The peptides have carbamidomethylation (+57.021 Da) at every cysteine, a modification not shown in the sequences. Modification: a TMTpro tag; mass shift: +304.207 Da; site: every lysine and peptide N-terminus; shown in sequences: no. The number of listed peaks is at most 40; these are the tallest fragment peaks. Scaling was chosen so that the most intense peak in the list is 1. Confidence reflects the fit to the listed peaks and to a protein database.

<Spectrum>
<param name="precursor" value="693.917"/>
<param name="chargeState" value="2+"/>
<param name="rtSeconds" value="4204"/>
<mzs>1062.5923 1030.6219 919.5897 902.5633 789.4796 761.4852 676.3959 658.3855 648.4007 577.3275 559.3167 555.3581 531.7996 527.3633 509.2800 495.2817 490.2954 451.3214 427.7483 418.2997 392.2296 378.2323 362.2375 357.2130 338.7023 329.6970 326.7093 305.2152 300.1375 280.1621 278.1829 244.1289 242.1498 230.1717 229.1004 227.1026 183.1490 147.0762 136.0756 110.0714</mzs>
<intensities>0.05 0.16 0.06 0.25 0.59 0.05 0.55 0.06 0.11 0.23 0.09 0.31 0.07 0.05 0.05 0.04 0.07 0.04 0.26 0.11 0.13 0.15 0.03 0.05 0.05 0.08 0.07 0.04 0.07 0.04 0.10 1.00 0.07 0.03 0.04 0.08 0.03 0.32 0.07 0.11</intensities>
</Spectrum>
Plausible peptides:
1) GQSVLLQLPQ: 99%
Mods: only the fixed ones
Elemental formula: C56[13C]7H108N14[15N]2O18
Backbone bonds with an ion: 9 of 9
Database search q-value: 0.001
Protein: Prohibitin 1 (PHB1, P35232)
Protein's organism: Homo sapiens
Neutral mass: 1385.819 Da
Termini: one end was not made by the enzyme
Residues whose order the peaks leave open: none
Explained peaks: y1 147.0762, y2 244.1289, y3 357.2130, b1 362.2375, b2 490.2954, b3 577.3275, b4 676.3959, b5 789.4796, b6 902.5633, b7 1030.6219, y2-17 227.1026, b3-18 559.3167, b4-18 658.3855, a4 648.4007, a5 761.4852, internal LQ 242.1498, intact tag 305.2152

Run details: Sample origin: Homo sapiens. Conditions of this sample: material: cells. The proteins were cleaved with trypsin. Tandem mass spectra were obtained by HCD.